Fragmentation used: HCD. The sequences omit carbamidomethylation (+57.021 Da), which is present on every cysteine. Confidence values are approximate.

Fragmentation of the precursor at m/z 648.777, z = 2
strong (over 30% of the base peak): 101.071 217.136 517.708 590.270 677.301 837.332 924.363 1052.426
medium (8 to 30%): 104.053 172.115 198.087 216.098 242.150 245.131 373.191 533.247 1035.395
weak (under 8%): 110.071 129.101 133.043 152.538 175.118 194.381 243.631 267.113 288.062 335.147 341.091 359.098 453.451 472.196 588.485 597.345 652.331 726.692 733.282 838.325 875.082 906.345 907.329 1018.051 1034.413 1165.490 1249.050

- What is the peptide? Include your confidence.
  1. MLQSCSGPTCR	high

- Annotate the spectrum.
  101.071 -> Q immonium, 104.053 -> M immonium, 133.043 -> C(cam) immonium, 175.118 -> y1, 198.087 -> int QS-H2O, 216.098 -> int QS, 217.136 -> a2, 242.150 -> int LQ, 245.131 -> b2, 335.147 -> y2, 373.191 -> b3, 517.708 -> y9-H2O^2+, 533.247 -> y4, 590.270 -> y5, 677.301 -> y6, 837.332 -> y7, 906.345 -> y8-H2O, 907.329 -> y8-NH3, 924.363 -> y8, 1034.413 -> y9-H2O, 1035.395 -> y9-NH3, 1052.426 -> y9

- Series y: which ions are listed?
  y1, y2, y4, y5, y6, y7, y8 and y9.

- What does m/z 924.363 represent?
  m/z 924.363 = y8; the last 8 residues (SCSGPTCR), charge 1+.

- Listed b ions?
  b2 and b3.